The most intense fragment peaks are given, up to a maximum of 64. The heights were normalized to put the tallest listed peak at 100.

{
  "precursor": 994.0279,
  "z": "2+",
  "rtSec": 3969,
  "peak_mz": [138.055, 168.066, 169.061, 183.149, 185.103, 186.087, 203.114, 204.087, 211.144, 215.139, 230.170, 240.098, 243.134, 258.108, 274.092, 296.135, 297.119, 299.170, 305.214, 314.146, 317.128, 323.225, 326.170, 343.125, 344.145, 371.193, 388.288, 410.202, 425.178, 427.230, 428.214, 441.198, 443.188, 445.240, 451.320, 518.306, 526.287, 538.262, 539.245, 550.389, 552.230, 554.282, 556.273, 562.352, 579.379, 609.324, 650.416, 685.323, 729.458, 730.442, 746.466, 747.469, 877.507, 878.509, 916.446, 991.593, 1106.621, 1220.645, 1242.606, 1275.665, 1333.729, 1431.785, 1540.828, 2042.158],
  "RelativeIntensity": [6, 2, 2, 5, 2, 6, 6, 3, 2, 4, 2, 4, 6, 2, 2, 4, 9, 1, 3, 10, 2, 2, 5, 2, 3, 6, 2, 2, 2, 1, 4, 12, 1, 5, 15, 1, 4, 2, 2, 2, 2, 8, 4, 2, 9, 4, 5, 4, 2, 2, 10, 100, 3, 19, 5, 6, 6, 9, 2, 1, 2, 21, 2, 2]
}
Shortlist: {"LEQGQPIDDLMPAQK(+304.21)": "99%"}
Modifications: a TMTpro tag on K15
Precursor mass error: -0.2 ppm
Cleavages seen: 11 of 14
Order not shown by the fragments: L1-E2, P6-D8
Ions assigned: y4 = 747.469 | y10 = 1431.785 | y5 = 878.509 | y1 = 451.320 | int(PIDD) = 441.198 | int(QGQ) = 314.146 | y2 = 579.379 | int(PIDDL) = 554.282 | y7 = 1106.621 | int(QG) = 186.087 | b2 = 243.134 | b3 = 371.193 | y6 = 991.593 | int(PID) = 326.170 | y3 = 650.416 | int(PI-CO) = 183.149 | int(PIDDLM) = 685.323 | b4 = 428.214 | b5 = 556.273 | a2 = 215.139 | int(EQ-H2O) = 240.098 | int(IDD) = 344.145 | tag ion = 305.214 | y2-NH3 = 562.352 | y4-NH3 = 730.442 | b5-H2O = 538.262 | b4-H2O = 410.202 | int(PI) = 211.144 | int(EQ) = 258.108 | b5-NH3 = 539.245 | y4-H2O = 729.458 | int(EQGQ) = 443.188

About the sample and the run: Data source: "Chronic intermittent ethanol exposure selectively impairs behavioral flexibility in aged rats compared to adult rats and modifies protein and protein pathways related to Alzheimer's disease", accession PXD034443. The sample under study is from Rattus norvegicus. Experimental condition: material: hippocampus; time: young adult (8 weeks old at start); tmt mix: ethanol gavage and water gavage rats; fraction: 13. The sample was digested using trypsin. Analysis was carried out on Q Exactive HF.